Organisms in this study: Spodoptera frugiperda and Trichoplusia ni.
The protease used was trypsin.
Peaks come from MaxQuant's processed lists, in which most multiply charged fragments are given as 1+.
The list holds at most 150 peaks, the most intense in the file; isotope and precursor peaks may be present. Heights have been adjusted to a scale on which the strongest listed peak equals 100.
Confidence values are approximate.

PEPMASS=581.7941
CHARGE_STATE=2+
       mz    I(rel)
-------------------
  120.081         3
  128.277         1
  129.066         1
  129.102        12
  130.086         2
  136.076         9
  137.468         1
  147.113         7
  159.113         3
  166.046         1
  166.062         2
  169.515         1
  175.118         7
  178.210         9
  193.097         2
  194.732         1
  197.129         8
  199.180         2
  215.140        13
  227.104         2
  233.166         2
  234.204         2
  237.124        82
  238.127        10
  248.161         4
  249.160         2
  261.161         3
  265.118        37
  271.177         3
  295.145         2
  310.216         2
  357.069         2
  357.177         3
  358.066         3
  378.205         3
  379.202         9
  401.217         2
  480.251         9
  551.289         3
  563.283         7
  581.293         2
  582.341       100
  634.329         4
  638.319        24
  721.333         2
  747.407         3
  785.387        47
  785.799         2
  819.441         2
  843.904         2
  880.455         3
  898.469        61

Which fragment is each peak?
120.081 immonium F | 129.102 y1-H2O | 130.086 y1-NH3 | 136.076 immonium Y | 147.113 y1 | 233.166 internal LF-CO | 237.124 a2 | 238.127 a2+i | 248.161 y2 | 261.161 internal LF | 265.118 b2 | 378.205 b3 | 379.202 y3 | 480.251 y4 | 551.289 y5 | 638.319 y6 | 785.387 y7 | 880.455 y8-H2O | 898.469 y8

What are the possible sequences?
* TYLFSATMTK 99%

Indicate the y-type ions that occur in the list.
y1, y2, y3, y4, y5, y6, y7 and y8.

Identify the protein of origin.
RNA helicase (LOC118269343, A0A2H1VSR9, Spodoptera frugiperda), residues 217 to 226 (not unique: other genes encoding it, 1).

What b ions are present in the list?
b2 and b3.

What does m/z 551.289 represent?
The signal at m/z 551.289 is annotated y5: the last 5 residues (ATMTK), charge 1+.